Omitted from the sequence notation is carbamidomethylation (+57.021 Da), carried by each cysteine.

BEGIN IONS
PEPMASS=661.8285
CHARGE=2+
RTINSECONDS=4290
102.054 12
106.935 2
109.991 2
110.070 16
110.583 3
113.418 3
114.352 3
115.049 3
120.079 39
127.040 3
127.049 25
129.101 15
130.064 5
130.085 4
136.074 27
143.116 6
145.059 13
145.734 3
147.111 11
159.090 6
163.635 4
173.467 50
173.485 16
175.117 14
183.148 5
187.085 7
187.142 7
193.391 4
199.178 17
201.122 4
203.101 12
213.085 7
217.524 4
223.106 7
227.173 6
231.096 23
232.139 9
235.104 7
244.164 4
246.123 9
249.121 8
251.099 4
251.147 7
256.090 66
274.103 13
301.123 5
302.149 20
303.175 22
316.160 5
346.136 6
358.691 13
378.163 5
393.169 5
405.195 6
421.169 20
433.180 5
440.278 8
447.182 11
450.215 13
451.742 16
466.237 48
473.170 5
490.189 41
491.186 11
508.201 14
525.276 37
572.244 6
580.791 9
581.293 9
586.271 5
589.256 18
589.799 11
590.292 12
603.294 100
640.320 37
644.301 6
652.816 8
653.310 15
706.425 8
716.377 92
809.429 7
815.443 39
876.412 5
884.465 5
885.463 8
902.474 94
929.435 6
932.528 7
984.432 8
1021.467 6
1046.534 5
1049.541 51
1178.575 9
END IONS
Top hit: [Carbamyl]-TEFSVLHYAGR
Assignment confidence: 0.90
Bonds covered: 10 of 10
Protein match: Myosin-11-like isoform X1 (ROHU_015601, A0A498NNZ3)
Protein positions: 513-523
Species: Labeo rohita
Stretches of unproven order: none
Peaks accounted for:
m/z 102.05: immonium E
m/z 110.07: immonium H
m/z 120.08: immonium F
m/z 136.07: immonium Y
m/z 145.06: b1
m/z 175.12: y1
m/z 232.14: y2
m/z 235.10: FS internal
m/z 251.15: LH internal
m/z 256.09: b2-H2O
m/z 274.10: b2
m/z 302.15: y5 2+
m/z 303.18: y3
m/z 358.69: y6 2+
m/z 393.17: a3
m/z 421.17: b3
m/z 451.74: y8 2+
m/z 466.24: y4
m/z 490.19: b4-H2O
m/z 508.20: b4
m/z 525.28: y9 2+
m/z 580.79: y10-H2O 2+
m/z 581.29: y10-H2O 2+ iso1
m/z 586.27: y5-NH3
m/z 589.26: b5-H2O
m/z 589.80: y10 2+
m/z 603.29: y5
m/z 652.82: precursor-H2O 2+
m/z 653.31: precursor-NH3 2+
m/z 716.38: y6
m/z 815.44: y7
m/z 884.47: y8-H2O
m/z 902.47: y8
m/z 1049.54: y9
m/z 1178.58: y10

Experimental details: The origin of the sample is Labeo rohita. The sample: material: intestine tissue; treatment: vehicle (PBS injection); time: 48 hours post infection. Digestion: trypsin. Spectra were acquired by HCD fragmentation; the instrument was Orbitrap Fusion.